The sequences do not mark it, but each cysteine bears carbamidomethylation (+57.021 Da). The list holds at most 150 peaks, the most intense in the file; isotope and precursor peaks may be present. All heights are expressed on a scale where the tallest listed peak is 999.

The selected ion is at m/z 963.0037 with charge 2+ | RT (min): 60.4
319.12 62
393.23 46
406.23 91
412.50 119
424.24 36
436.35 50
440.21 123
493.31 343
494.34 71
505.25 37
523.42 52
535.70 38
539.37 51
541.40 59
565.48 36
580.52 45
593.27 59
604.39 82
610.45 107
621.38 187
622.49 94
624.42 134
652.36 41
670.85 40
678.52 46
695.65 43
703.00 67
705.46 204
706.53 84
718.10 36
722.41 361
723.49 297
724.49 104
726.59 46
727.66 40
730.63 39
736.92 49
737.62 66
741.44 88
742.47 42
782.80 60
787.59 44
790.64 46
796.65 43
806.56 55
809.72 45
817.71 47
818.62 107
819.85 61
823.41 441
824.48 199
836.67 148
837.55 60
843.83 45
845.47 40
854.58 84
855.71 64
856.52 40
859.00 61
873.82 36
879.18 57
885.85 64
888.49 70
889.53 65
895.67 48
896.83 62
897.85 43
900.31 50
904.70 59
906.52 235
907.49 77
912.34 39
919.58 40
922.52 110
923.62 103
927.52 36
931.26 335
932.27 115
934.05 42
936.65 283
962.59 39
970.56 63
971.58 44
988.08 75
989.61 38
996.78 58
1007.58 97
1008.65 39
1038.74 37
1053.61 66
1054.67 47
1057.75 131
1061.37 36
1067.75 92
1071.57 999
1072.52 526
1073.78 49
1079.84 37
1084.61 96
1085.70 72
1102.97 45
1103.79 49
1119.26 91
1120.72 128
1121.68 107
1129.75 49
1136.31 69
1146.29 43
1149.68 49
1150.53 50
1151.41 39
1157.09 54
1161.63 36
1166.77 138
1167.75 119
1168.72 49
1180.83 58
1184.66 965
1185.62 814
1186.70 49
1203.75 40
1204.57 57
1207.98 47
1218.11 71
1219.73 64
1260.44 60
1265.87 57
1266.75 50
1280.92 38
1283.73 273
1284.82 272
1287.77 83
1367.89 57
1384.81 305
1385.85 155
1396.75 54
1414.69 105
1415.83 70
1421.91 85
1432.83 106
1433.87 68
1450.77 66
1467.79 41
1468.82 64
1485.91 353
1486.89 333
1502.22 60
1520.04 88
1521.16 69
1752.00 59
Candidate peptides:
* VGLGITTVLTM(ox)TTQSSGSR, 0.99
Monoisotopic mass: 1923.9935 Da
Error: -0.4 ppm
Bond coverage: 11 of 18
Precursor neutral mass: 1923.993 Da
Residues the ladder does not order: V1-I5, S16-R19
Labelled peaks: 406.23 y4, 493.31 y5, 621.38 y6, 722.41 y7, 823.41 y8, 970.56 y9, 1071.57 y10, 1184.66 y11, 1283.73 y12, 1384.81 y13, 1485.91 y14, 541.40 b6, 741.44 b8, 854.58 b9, 1203.75 b12, 1432.83 b14, 604.39 y6-NH3, 705.46 y7-NH3, 1053.61 y10-H2O, 1467.79 y14-H2O, 1468.82 y14-NH3, 1752.00 y17-NH3, 523.42 b6-H2O, 624.42 b7-H2O, 836.67 b9-H2O, 1084.61 b11-H2O, 494.34 y5 isotope, 622.49 y6 isotope, 706.53 y7-NH3 isotope, 742.47 b8 isotope, 824.48 y8 isotope, 837.55 b9-H2O isotope, 971.58 y9 isotope, 1054.67 y10-H2O isotope, 1072.52 y10 isotope, 1085.70 b11-H2O isotope, 1185.62 y11 isotope, 1284.82 y12 isotope, 1385.85 y13 isotope, 1433.87 b14 isotope, 1486.89 y14 isotope

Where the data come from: The study covers Mus musculus and Rattus norvegicus. Recorded for this sample: material: brain membrane fraction; genotype: HA-NLGN1 knock-in; treatment: affinity purification with anti-HA-NLGN1; method: Orbitrap Elite, CID top10. enzyme=trypsin. Fragment m/z values are accurate only to about 0.5.